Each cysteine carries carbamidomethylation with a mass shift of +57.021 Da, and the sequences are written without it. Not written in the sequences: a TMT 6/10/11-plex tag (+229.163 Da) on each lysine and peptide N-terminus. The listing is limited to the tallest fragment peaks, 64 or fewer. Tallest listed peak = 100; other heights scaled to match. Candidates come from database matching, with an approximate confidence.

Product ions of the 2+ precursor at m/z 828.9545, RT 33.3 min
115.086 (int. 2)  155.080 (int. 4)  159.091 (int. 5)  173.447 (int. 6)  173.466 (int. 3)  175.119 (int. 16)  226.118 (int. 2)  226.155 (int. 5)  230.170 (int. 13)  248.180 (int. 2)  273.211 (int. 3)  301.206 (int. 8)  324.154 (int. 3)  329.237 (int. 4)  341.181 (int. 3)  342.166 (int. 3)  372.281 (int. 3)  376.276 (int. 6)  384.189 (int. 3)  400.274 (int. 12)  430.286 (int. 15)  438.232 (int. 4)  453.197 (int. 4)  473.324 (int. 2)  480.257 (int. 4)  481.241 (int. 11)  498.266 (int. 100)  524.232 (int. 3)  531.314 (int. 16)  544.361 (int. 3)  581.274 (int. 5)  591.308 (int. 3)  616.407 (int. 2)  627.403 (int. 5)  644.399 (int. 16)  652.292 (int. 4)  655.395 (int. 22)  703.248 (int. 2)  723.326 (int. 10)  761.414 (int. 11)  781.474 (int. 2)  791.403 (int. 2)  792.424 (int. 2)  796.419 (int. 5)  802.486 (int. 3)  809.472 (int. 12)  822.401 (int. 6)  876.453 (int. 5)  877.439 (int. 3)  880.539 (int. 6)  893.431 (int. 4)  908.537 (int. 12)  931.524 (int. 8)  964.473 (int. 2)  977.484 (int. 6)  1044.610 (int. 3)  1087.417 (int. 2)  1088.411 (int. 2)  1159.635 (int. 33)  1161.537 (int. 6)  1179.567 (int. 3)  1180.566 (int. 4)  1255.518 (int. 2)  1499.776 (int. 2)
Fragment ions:
175.12,y1
498.27,y4
301.21,b1
400.27,b2
531.31,b3
644.40,b4
931.52,b6
1044.61,b7
1159.64,b8
384.19,y3-NH3
480.26,y4-H2O
481.24,y4-NH3
273.21,a1
372.28,a2
616.41,a4
324.15,int(PPE)
159.09,Imm-W
230.17,cleaved tag
What it could be:
- AVMLWTLDPPER, probability 0.99
Elemental formula: C73[13C]4H122N17[15N]O20S
Monoisotopic mass: 1655.8908 Da
Mass error: +2.2 ppm
Explained intensity: 54%
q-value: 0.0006
Observed mass: 1655.894 Da

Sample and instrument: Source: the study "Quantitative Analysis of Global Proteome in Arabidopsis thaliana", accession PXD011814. Sampled organism(s): Arabidopsis thaliana. The proteins had been digested by trypsin. Precursors were fragmented using HCD; instrument: Q Exactive.